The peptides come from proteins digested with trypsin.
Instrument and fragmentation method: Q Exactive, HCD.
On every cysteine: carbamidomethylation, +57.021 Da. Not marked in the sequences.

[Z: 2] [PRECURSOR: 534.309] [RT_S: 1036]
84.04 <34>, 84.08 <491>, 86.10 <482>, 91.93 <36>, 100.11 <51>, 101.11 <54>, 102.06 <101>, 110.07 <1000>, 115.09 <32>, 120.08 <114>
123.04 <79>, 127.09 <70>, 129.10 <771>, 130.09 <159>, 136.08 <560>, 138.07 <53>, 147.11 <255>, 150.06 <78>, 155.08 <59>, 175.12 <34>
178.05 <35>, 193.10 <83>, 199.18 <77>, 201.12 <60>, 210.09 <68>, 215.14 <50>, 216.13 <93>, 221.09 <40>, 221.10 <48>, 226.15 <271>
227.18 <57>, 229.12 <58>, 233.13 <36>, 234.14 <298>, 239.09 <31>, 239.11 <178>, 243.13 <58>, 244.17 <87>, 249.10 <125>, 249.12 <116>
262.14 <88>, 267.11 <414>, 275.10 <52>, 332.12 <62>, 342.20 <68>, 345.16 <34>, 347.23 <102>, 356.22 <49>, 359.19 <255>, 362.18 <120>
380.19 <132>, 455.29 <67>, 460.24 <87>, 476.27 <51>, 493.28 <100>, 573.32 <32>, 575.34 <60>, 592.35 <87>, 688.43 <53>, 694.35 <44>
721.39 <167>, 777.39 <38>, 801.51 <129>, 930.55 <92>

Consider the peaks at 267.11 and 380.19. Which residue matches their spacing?
The spacing comes out at 113.08. That corresponds to leucine or isoleucine (L/I), residue mass 113.08.

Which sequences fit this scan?
HELIVELSK
How sure: very strong

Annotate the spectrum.
E-H2O immonium (84.04), K-NH3 immonium (84.08), L/I immonium (86.10), K immonium (101.11), E immonium (102.06), H immonium (110.07), y1-H2O (129.10), y1-NH3 (130.09), y1 (147.11), internal LI-CO (199.18), internal LS (201.12), internal EL-CO (215.14), y2-H2O (216.13), internal LI (227.18), internal VE (229.12), y2 (234.14), a2 (239.11), internal EL (243.13), b2-H2O (249.10), b2 (267.11), internal IVE (342.20), y3 (347.23), internal ELI (356.22), b3-H2O (362.18), b3 (380.19), internal ELIV (455.29), y4 (476.27), b4 (493.28), y5 (575.34), b5 (592.35), y6 (688.43), b6 (721.39), y7 (801.51), y8 (930.55)